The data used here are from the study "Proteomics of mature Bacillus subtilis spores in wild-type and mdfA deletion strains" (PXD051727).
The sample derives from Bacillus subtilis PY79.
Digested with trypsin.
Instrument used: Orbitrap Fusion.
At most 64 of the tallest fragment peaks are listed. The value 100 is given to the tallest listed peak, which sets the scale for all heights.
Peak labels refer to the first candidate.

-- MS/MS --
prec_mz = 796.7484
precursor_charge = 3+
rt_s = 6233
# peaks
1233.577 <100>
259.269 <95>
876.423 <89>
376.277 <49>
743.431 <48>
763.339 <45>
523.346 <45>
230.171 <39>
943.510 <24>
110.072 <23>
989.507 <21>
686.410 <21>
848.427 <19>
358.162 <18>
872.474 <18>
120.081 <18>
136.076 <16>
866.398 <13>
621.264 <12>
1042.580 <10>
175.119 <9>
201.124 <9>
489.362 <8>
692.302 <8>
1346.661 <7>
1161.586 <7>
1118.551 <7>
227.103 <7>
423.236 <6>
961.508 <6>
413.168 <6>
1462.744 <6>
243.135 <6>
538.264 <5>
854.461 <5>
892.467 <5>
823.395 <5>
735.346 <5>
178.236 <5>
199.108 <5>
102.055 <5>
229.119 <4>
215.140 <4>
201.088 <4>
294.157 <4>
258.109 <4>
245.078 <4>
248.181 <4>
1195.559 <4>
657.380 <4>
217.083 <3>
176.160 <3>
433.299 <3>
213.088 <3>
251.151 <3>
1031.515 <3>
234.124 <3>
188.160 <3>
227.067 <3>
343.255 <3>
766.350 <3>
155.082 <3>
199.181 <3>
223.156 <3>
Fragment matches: 376.277 y1 +K[TMT6plex], 523.346 y2 +F, 686.410 y3 +Y, 743.431 y4 +G, 872.474 y5 +E, 943.510 y6 +A, 1042.580 y7 +V, 621.264 b5, 692.302 b6 +A, 763.339 b7 +A, 876.423 b8 +I, 989.507 b9 +I, 1118.551 b10 +E, 1233.577 b11 +D, 1346.661 b12 +I, 854.461 y5-H2O, 735.346 a7, 848.427 a8, 961.508 a9, 201.088 internal AE, 201.124 internal DI-CO, 215.140 internal IE-CO, 217.083 internal ED-CO, 227.067 internal ED-H2O, 229.119 internal DI, 243.135 internal IE, 245.078 internal ED, 258.109 internal DAA, 358.162 internal IED, 102.055 immonium E, 120.081 immonium F, 136.076 immonium Y, 230.171 intact tag
Likeliest peptide: SDRFDAAIIEDIVAEGYFK[TMT6plex]
Estimated confidence: 99%
Alternatives: none in contention
PTMs: a TMT 6/10/11-plex tag on K19 | Calculated mass: 2387.2212 Da | Precursor error: +0.9 ppm | Explained intensity: 72% | Bond coverage: 14 of 18 | Taxon: Bacillus subtilis | Observed mass: 2387.223 Da | Residues the ladder does not order: S1-D5